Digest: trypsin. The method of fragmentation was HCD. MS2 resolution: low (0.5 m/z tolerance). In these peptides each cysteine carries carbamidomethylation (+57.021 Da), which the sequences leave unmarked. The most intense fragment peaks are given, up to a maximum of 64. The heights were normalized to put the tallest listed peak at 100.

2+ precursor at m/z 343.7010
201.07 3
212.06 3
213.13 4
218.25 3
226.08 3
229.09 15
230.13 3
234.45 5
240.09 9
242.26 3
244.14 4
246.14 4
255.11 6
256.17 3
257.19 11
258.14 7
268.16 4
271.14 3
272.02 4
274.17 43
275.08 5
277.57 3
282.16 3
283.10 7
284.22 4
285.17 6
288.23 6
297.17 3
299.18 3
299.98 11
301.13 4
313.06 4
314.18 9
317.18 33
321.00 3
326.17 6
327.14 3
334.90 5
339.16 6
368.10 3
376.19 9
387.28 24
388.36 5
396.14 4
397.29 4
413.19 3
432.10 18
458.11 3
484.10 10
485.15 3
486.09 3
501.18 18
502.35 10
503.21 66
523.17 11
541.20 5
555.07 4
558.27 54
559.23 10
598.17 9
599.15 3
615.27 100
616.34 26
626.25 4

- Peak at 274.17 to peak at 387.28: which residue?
  The observed gap, 113.11, agrees with the residue mass of leucine or isoleucine (L/I), 113.08.

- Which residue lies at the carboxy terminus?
  R (arginine).

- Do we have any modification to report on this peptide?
  No, none.

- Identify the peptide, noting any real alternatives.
  AGGNIVR
Match confidence: 99%
Runners-up: none in contention

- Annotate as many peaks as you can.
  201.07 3 unassigned
212.06 3 unassigned
213.13 4 unassigned
218.25 3 unassigned
226.08 3 unassigned
229.09 15 unassigned
230.13 3 unassigned
234.45 5 unassigned
240.09 9 unassigned
242.26 3 unassigned
244.14 4 unassigned
246.14 4 unassigned
255.11 6 unassigned
256.17 3 unassigned
257.19 11 unassigned
258.14 7 unassigned
268.16 4 unassigned
271.14 3 unassigned
272.02 4 unassigned
274.17 43 y2
275.08 5 unassigned
277.57 3 unassigned
282.16 3 unassigned
283.10 7 unassigned
284.22 4 unassigned
285.17 6 unassigned
288.23 6 unassigned
297.17 3 unassigned
299.18 3 unassigned
299.98 11 b4
301.13 4 unassigned
313.06 4 unassigned
314.18 9 unassigned
317.18 33 unassigned
321.00 3 unassigned
326.17 6 unassigned
327.14 3 unassigned
334.90 5 unassigned
339.16 6 unassigned
368.10 3 unassigned
376.19 9 unassigned
387.28 24 y3
388.36 5 y3 13C
396.14 4 b5-NH3
397.29 4 unassigned
413.19 3 b5
432.10 18 unassigned
458.11 3 unassigned
484.10 10 unassigned
485.15 3 unassigned
486.09 3 unassigned
501.18 18 y4
502.35 10 unassigned
503.21 66 unassigned
523.17 11 unassigned
541.20 5 unassigned
555.07 4 unassigned
558.27 54 y5
559.23 10 y5 13C
598.17 9 y6-NH3
599.15 3 y6-NH3 13C
615.27 100 y6
616.34 26 y6 13C
626.25 4 unassigned

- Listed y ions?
  y2, y3, y4, y5 and y6.

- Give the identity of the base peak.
  What appears at m/z 615.27 is y6, namely the last 6 residues (GGNIVR), charge 1+.

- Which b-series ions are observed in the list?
  b4 and b5.

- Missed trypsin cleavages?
  Missed sites: 0.